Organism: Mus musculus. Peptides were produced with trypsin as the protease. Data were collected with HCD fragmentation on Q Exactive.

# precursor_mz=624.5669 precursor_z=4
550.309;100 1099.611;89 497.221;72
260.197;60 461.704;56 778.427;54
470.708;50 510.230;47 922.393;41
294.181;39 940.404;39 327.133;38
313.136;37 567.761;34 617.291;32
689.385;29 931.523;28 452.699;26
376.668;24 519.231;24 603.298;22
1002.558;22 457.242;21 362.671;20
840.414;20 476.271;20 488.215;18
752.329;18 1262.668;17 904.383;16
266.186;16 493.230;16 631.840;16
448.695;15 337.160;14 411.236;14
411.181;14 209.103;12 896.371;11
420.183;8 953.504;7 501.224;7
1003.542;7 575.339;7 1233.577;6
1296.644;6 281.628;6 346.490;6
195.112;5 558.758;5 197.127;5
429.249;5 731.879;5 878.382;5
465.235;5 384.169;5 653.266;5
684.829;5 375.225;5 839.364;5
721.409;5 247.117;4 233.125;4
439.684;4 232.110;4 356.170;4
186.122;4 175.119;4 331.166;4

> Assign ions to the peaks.
| m/z | ion |
|---|---|
| 260.197 | y2 |
| 375.225 | y3 |
| 476.271 | y4 |
| 575.339 | y5 |
| 689.385 | y6 |
| 931.523 | y7 |
| 1002.558 | y8 |
| 1099.611 | y9 |
| 550.309 | y9^2 |
| 1262.668 | y10 |
| 631.840 | y10^2 |
| 778.427 | y13^2 |
| 209.103 | b2 |
| 356.170 | b3 |
| 493.230 | b4 |
| 247.117 | b4^2 |
| 653.266 | b5 |
| 327.133 | b5^2 |
| 752.329 | b6 |
| 376.668 | b6^2 |
| 839.364 | b7 |
| 420.183 | b7^2 |
| 940.404 | b8 |
| 470.708 | b8^2 |
| 519.231 | b9^2 |
| 346.490 | b9^3 |
| 567.761 | b10^2 |
| 1233.577 | b11 |
| 617.291 | b11^2 |
| 411.181 | b7-H2O^2 |
| 922.393 | b8-H2O |
| 461.704 | b8-H2O^2 |
| 510.230 | b9-H2O^2 |
| 558.758 | b10-H2O^2 |
| 465.235 | a4 |
| 195.112 | int(PP) |
| 197.127 | int(PV) |
| 294.181 | int(PPV) |
| 411.236 | int(PAK(gg)) |
| 457.242 | int(PPVY) |

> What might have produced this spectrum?
HAFHC(cam)VSTPPVYPAK(gg)NVTDLK
Conf.: high

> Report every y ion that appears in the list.
y2, y3, y4, y5, y6, y7, y8, y9, y10 and y13.

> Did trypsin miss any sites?
It has none.

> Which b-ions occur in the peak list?
b2, b3, b4, b5, b6, b7, b8, b9, b10 and b11.

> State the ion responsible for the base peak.
mz=550.309; ion=y9^2; description=the last 9 residues (PAKNVTDLK), charge 2+